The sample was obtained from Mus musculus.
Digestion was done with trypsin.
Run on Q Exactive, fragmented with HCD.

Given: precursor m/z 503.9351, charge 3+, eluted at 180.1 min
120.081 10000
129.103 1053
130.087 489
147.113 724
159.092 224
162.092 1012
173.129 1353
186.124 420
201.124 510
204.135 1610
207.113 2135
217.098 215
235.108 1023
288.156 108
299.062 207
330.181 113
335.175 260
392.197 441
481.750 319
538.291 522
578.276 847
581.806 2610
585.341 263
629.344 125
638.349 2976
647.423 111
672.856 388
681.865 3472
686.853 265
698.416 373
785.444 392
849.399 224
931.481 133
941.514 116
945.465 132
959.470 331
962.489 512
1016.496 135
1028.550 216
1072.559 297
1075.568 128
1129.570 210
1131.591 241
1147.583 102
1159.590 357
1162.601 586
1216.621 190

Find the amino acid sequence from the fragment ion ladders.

The precursor at m/z 503.9351, charge 3+, has a neutral mass of 1508.783 Da.

y-ion series, C-terminus onward, starting at 19.018 (water plus a proton):
y1 147.113: +128.095 = K
y2 204.135: +57.022 = G
y3 335.175: +131.040 = M
y4 392.197: +57.022 = G
y5 578.276: +186.079 = W
y7 849.399: +271.123 = a gap consistent with D + R
y8 962.489: +113.090 = L/I
y9 1075.568: +113.079 = L/I
y10 1162.601: +87.033 = S
Last y ion to MH+: 347.19 = a gap, left open

That gives {347.19}SLL{271.123}WGMGK; these steps do not settle the rest. Read L as L or I.

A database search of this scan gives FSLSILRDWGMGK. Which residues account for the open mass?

347.19: FSL, 347.185 by calculation
271.123: RD, 271.128 by calculation
Peptide mass: 1508.781 Da (calculated).

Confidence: very strong, 99%
Assignments: 120.081 (imm. F); 681.865 (y12^2); 638.349 (y11^2); 581.806 (y10^2); 207.113 (a2); 204.135 (y2); 173.129 (int(SL-28)); 129.103 (y1-18); 235.108 (b2); 578.276 (y5); 147.113 (y1); 1162.601 (y10); 538.291 (y9^2); 962.489 (y8); 201.124 (int(SL)); 130.087 (y1-17); 392.197 (y4); 186.124 (y2-18); 672.856 (y12-18^2); 481.750 (y8^2); 335.175 (y3); 159.092 (imm. W); 849.399 (y7); 217.098 (b2-18); 945.465 (y8-17); 1075.568 (y9); 629.344 (y11-18^2); 330.181 (b3-18); 288.156 (int(SLS))